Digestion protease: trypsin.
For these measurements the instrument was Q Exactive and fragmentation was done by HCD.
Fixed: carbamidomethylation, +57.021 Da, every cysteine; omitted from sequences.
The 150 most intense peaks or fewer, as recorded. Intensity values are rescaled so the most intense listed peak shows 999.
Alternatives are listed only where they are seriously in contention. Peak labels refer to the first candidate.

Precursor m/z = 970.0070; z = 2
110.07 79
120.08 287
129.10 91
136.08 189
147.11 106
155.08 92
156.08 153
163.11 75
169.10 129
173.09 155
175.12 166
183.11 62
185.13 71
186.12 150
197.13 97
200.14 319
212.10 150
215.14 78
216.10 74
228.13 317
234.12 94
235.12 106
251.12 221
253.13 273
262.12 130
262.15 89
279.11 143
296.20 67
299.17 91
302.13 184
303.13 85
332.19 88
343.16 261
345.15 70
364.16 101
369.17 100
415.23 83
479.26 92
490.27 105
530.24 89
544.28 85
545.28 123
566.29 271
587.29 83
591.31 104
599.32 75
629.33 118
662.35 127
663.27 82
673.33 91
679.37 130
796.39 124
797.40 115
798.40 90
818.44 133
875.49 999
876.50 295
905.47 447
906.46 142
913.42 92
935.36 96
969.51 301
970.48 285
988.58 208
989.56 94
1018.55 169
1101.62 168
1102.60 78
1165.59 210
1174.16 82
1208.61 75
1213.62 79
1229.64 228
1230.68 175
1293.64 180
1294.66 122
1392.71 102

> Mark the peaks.
F immonium: 120.08
b2-H2O: 155.08
b2: 173.09
y1: 175.12
GVA internal: 228.13
y2: 262.15
ALN internal: 299.17
ATE internal: 302.13
y4: 490.27
y5: 591.31
b6-NH3: 629.33
y6: 662.35
y8: 818.44
y9: 905.47
y10: 1018.55
y11: 1165.59
y12-CH4SO: 1229.64
y12: 1293.64
y13: 1392.71

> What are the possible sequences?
{"TALNFVQM[+15.9949]LSGVATEVSR": "high, 99%"}

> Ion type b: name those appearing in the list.
b2.

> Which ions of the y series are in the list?
y1, y2, y4, y5, y6, y8, y9, y10, y11, y12 and y13.

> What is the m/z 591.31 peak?
m/z 591.31 is due to y5, that is, the last 5 residues (TEVSR), charge 1+.

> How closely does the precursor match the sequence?
The theoretical m/z is 970.0013, which gives an error of +5.9 ppm.